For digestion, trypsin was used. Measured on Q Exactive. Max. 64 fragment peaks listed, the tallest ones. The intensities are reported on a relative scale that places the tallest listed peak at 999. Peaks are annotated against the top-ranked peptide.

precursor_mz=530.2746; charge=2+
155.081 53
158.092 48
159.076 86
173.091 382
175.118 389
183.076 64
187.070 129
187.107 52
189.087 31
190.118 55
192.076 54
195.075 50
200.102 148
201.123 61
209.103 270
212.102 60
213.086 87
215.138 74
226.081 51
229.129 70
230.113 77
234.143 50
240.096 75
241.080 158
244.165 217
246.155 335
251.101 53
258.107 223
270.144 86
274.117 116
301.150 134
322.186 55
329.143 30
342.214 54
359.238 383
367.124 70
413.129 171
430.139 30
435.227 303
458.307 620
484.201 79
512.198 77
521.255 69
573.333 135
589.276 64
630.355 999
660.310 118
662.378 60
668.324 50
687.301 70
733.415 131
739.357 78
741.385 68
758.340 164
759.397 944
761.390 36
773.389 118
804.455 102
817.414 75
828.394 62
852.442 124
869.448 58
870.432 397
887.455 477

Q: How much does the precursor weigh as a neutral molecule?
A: The calculation (m/z − 1.00728) × 2 returns 1058.535 Da.

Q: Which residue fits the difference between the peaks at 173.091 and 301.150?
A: Gap of 128.059 observed, consistent with residue mass 128.059 for glutamine (Q).

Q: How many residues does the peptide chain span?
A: Its length is 10 residues.

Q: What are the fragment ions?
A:
155.081 → b2-18
158.092 → y1-17
159.076 → internal EG-28
173.091 → b2
175.118 → y1
187.070 → internal EG
200.102 → internal AQ
229.129 → y2-17
230.113 → internal QE-28
240.096 → internal QE-18
246.155 → y2
258.107 → internal QE
301.150 → b3
329.143 → internal AQE
342.214 → y3-17
359.238 → y3
435.227 → y8-18^2
458.307 → y4
573.333 → y5
630.355 → y6
741.385 → y7-18
759.397 → y7
869.448 → y8-18
870.432 → y8-17
887.455 → y8

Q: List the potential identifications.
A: TAQEGDVLAR (prob. 99%)

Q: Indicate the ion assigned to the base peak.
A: The signal at m/z 630.355 corresponds to y6, namely the last 6 residues (GDVLAR), charge 1+.

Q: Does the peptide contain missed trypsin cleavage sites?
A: Count: 0.

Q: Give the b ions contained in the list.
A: b2 and b3.

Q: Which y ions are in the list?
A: y1, y2, y3, y4, y5, y6, y7 and y8.